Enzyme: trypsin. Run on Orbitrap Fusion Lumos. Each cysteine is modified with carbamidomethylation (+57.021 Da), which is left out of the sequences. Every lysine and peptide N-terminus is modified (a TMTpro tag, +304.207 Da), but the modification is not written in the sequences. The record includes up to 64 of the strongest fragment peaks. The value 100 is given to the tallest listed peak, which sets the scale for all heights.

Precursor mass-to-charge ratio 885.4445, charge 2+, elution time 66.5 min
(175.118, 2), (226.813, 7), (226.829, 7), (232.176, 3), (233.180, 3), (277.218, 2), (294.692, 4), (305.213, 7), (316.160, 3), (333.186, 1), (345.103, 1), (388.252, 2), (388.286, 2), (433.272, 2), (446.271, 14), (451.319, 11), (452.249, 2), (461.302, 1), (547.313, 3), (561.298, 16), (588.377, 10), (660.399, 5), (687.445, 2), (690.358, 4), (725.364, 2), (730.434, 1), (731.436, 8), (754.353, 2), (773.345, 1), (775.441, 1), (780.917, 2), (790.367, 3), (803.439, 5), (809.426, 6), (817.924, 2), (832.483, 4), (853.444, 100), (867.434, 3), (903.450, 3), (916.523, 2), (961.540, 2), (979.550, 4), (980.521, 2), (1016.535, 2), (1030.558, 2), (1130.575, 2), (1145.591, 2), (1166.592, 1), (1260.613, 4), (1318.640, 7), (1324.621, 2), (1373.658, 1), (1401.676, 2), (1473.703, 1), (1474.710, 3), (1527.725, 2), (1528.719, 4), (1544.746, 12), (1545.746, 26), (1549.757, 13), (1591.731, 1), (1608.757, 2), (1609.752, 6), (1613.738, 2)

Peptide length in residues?
It contains 13 residues.

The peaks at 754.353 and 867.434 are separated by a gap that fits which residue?
The match is leucine or isoleucine (L/I): gap 113.081, residue mass 113.084.

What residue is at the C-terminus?
That is arginine (R).

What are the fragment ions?
175.12 y1 +R | 333.19 y3 +TG | 446.27 y4 +I | 561.30 y5 +D | 790.37 y7 +ND | 903.45 y8 +I | 1016.54 y9 +I | 1130.58 y10 +N | 1318.64 y12 +GM | 452.25 b1 +M(+15.99) | 754.35 b4 +GMN | 867.43 b5 +I | 980.52 b6 +I | 1324.62 b9 +NDD | 316.16 y3-NH3 | 773.35 y7-NH3 | 690.36 b4-CH4SO | 803.44 b5-CH4SO | 916.52 b6-CH4SO | 1030.56 b7-CH4SO | 1145.59 b8-CH4SO | 1260.61 b9-CH4SO | 853.44 precursor-CH4SO²⁺ | 305.21 tag ion

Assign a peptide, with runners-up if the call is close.
1. M(+15.99)GMNIINDDITGR - 99%

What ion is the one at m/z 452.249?
m/z 452.249 is b1: the first residue (M), charge 1+.

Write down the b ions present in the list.
b1, b4, b5, b6 and b9.

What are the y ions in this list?
y1, y3, y4, y5, y7, y8, y9, y10 and y12.